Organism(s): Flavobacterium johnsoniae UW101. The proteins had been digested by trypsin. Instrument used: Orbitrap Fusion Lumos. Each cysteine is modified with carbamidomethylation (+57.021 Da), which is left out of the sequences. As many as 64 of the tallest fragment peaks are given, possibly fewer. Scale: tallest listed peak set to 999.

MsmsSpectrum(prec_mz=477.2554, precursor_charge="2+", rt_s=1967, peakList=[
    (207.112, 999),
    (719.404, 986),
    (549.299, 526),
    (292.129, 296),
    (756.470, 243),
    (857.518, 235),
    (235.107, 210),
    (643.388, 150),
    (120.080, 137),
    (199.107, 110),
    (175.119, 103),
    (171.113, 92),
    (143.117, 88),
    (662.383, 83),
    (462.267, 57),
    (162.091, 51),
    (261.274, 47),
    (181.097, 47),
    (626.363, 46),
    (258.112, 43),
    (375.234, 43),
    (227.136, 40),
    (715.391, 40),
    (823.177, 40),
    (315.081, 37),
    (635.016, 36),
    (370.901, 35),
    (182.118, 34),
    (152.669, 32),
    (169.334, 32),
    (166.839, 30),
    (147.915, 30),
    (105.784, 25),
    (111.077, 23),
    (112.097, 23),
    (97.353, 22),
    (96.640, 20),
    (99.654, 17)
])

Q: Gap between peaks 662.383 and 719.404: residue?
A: The step is 57.021; glycine (G) has residue mass 57.021 and matches it.

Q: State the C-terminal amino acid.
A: Residue: arginine (R).

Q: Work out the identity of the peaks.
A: 175.119 [y1 +R] | 375.234 [y3 +SL] | 462.267 [y4 +S] | 549.299 [y5 +S] | 662.383 [y6 +I] | 719.404 [y7 +G] | 235.107 [b2 +SF] | 292.129 [b3 +G] | 207.112 [a2] | 143.117 [internal-GI-28] | 171.113 [internal-GI] | 120.080 [imm F]

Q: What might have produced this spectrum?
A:
1. SFGISSSLR (confident)